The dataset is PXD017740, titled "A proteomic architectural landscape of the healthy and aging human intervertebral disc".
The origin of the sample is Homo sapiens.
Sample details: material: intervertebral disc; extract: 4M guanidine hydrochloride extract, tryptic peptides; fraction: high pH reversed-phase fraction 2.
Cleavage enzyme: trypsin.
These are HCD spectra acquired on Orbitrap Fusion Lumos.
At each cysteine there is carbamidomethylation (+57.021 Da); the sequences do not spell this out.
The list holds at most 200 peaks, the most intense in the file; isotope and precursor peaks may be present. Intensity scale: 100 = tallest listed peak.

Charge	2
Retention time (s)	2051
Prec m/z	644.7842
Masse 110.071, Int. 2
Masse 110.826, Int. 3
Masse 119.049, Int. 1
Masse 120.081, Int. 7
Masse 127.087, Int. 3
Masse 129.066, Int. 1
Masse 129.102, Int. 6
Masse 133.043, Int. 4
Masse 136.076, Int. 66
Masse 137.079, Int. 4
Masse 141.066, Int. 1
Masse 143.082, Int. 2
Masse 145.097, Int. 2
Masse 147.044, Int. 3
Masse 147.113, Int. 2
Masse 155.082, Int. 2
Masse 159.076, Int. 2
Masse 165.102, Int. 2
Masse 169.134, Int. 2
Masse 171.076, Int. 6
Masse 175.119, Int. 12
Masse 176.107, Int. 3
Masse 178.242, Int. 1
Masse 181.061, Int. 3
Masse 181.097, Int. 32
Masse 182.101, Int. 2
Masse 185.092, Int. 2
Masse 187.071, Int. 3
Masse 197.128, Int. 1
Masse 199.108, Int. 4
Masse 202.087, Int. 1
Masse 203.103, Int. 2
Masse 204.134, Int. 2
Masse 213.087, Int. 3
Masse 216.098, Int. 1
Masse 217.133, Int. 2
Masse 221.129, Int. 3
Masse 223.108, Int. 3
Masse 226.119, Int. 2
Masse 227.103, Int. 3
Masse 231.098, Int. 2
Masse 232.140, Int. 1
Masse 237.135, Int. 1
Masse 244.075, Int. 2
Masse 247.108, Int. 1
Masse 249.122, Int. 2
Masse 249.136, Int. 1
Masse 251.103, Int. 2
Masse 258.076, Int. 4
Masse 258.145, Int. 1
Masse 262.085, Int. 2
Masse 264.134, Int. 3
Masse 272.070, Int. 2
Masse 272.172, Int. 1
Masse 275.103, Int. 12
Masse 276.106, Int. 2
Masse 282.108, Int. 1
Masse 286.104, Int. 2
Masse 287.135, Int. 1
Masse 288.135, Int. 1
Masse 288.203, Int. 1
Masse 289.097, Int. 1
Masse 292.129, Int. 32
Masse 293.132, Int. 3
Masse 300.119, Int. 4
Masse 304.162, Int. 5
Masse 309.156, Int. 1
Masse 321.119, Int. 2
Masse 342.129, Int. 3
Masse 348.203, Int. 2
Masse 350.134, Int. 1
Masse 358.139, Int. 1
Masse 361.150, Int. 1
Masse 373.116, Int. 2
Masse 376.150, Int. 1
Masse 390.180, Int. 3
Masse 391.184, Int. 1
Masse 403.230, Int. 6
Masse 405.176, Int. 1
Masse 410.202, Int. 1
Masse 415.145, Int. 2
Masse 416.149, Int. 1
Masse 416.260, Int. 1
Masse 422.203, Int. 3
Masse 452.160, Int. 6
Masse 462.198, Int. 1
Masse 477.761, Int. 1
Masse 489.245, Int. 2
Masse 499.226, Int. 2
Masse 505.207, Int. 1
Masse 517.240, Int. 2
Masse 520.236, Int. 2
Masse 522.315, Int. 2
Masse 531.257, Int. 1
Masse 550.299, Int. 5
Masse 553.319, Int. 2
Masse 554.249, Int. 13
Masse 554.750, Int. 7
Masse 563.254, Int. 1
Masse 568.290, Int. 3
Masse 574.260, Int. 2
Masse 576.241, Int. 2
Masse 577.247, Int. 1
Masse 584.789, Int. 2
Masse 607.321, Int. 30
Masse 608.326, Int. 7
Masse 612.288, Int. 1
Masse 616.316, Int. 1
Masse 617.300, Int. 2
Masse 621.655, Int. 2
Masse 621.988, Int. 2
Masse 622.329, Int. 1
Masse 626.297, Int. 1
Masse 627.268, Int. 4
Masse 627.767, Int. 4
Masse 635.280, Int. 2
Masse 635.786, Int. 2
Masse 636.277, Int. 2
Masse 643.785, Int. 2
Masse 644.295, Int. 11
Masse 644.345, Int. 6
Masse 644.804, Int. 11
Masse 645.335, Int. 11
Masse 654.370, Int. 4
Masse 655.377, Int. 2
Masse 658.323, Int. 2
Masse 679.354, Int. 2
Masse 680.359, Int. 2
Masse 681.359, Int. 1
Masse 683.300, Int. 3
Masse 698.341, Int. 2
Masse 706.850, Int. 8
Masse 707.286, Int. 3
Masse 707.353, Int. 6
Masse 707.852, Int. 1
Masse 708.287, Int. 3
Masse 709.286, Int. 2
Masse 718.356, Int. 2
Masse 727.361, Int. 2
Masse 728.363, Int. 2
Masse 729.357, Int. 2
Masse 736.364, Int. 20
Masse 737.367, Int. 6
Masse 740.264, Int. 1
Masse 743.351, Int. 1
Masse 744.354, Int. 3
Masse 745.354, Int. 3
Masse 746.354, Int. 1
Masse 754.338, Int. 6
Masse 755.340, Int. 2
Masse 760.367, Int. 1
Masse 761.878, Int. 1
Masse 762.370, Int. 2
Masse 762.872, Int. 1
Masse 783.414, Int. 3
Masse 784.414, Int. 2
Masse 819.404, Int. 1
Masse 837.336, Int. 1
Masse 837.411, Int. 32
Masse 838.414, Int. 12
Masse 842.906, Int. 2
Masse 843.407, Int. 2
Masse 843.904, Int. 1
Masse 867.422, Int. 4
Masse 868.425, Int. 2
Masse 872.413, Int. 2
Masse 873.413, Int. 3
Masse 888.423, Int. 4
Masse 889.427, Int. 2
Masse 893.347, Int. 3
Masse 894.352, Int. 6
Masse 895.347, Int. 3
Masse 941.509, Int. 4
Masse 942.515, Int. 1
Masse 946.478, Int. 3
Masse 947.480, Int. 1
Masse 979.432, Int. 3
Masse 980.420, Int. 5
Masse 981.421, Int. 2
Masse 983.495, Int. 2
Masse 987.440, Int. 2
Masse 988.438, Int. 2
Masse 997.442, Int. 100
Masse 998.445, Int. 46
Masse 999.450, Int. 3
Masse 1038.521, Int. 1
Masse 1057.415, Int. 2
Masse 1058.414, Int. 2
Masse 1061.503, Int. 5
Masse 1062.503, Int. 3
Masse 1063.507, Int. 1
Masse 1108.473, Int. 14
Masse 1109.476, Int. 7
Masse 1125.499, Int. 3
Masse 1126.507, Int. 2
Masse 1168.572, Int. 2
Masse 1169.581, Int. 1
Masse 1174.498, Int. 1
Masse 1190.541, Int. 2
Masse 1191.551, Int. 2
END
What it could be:
#1 YQCTEGFVQ(+0.98)R (99%)
Mods: deamidation on Q9
Calculated monoisotopic mass: 1287.5554 Da
Precursor mass error: -1.2 ppm
Share of listed intensity explained: 56%
Bond coverage: 9 of 9
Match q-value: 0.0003
Protein: Aggrecan core protein (ACAN, P16112)
Species: Homo sapiens
Neutral mass: 1287.554 Da
Stretches of unproven order: none
Interpreted peaks: immonium F = 120.081; immonium C(cam) = 133.043; immonium Y = 136.076; immonium Y 13C = 137.079; internal EG-CO = 159.076; y1 = 175.119; internal EG = 187.071; internal TE-CO = 203.103; internal TE-H2O = 213.087; internal TE = 231.098; internal CT-H2O = 244.075; internal CT = 262.085; a2 = 264.134; b2-NH3 = 275.103; b2-NH3 13C = 276.106; y2-NH3 = 287.135; internal QC = 289.097; b2 = 292.129; b2 13C = 293.132; y2 = 304.162; y3 = 403.230; y7-H2O²⁺ = 410.202; b3 = 452.160; y8²⁺ = 499.226; y4 = 550.299; y9-H2O²⁺ = 554.249; y9-H2O²⁺ 13C = 554.750; y9²⁺ = 563.254; y5 = 607.321; y5 13C = 608.326; p-H2O²⁺ = 635.786; y6-H2O = 718.356; y6 = 736.364; y6 13C = 737.367; y7-H2O = 819.404; y7 = 837.411; y7 13C = 838.414; y8-H2O = 979.432; y8-NH3 = 980.420; y8-NH3 13C = 981.421; y8 = 997.442; y8 13C = 998.445; y8 13C2 = 999.450; y9-NH3 = 1108.473; y9-NH3 13C = 1109.476; y9 = 1125.499; y9 13C = 1126.507